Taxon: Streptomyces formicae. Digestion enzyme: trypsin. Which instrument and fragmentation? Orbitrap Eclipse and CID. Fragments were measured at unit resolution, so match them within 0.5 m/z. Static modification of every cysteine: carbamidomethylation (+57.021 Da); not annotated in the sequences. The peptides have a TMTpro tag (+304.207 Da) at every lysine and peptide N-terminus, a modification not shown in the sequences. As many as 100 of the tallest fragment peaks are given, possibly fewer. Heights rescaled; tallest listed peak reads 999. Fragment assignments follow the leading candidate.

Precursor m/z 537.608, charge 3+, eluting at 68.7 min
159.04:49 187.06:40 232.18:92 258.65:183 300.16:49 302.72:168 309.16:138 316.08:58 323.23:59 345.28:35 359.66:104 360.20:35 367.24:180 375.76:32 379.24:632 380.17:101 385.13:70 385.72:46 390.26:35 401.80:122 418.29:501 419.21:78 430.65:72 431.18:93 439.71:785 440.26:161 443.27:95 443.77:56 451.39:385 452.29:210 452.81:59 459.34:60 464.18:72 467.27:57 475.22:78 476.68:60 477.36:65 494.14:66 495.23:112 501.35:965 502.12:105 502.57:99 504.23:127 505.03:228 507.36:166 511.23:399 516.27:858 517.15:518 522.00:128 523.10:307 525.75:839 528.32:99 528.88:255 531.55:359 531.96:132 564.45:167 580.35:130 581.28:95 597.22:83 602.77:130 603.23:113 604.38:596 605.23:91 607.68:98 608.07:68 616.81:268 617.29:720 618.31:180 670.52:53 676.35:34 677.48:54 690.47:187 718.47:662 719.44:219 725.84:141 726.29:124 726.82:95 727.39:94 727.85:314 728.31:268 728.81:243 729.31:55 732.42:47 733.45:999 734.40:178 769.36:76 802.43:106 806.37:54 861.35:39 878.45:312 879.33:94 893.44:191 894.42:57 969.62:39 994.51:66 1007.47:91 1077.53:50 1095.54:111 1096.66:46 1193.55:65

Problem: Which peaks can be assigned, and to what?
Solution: y2 +GR = 232.18, y3 +F = 379.24, y4 +H = 516.27, y4^2 = 258.65, y5 +T = 617.29, y5^2 = 309.16, y6 +T = 718.47, y6^2 = 359.66, y7 +C = 878.45, y7^2 = 439.71, y8 +E = 1007.47, y8^2 = 504.23, y9 +W = 1193.55, y9^2 = 597.22, b1 +L = 418.29, b2 +W = 604.38, b3 +E = 733.45, b4 +C = 893.44, b5 +T = 994.51, b6 +T = 1095.54, b7^2 +H = 616.81, b8^2 +F = 690.47, y5-H2O^2 = 300.16, y7-NH3 = 861.35, y8-H2O^2 = 495.23, b6-H2O = 1077.53, a1 = 390.26, parent-H2O^3 = 531.55, immonium W = 159.04, y3 13C = 380.17, b1 13C = 419.21, b2 13C = 605.23, y5 13C = 618.31, y6 13C = 719.44, b3 13C = 734.40, y7 13C = 879.33, b4 13C = 894.42, b6 13C = 1096.66

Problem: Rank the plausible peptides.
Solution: LWECTTHFGR
Reliability: very strong
Not ruled out: none

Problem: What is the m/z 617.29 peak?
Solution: m/z 617.29 = y5; the last 5 residues (THFGR), charge 1+.

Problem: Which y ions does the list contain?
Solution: y2, y3, y4, y5, y6, y7, y8 and y9.

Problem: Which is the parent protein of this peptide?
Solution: L-allo-threonine aldolase (KY5_4475c, A0A291QDF4), residues 210 to 219.

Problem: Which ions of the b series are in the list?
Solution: b1, b2, b3, b4, b5, b6, b7 and b8.